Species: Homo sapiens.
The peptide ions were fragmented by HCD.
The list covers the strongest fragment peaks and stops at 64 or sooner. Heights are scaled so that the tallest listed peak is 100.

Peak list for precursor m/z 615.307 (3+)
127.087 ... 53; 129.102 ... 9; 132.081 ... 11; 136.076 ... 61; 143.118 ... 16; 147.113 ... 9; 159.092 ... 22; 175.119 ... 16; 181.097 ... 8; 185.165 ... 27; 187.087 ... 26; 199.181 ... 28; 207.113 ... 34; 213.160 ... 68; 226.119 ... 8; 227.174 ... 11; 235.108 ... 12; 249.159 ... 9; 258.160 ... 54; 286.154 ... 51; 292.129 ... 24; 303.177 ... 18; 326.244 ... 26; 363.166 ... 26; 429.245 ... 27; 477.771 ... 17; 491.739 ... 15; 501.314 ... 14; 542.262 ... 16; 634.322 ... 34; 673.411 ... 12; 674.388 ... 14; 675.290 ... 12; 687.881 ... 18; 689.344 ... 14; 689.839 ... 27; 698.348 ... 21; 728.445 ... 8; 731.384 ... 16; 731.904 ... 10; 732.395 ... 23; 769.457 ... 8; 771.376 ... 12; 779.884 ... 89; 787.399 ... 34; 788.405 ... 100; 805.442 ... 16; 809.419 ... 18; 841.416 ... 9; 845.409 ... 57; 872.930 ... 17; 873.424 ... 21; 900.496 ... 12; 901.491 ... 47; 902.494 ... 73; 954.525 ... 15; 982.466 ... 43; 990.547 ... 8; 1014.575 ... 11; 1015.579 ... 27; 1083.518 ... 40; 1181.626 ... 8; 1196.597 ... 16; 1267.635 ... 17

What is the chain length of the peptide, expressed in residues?
A total of 15 residues.

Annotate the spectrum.
y1 +R: 175.119
y2 +Q: 303.177
y7: 845.409
y8 +H: 982.466
y8++: 491.739
y9 +T: 1083.518
y9++: 542.262
y10 +L: 1196.597
y11 +A: 1267.635
y11++: 634.322
y12++ +Q: 698.348
y13++ +Y: 779.884
y14++ +W: 872.930
b2 +VW: 286.154
b13++: 771.376
y12-H2O++: 689.344
y12-NH3++: 689.839
a2: 258.160
internal YQ: 292.129
internal YQA: 363.166
imm. Y: 136.076
imm. W: 159.092
y14++ iso1: 873.424

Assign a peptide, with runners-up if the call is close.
{"VWYQALTHGLNEEQR": "99%"}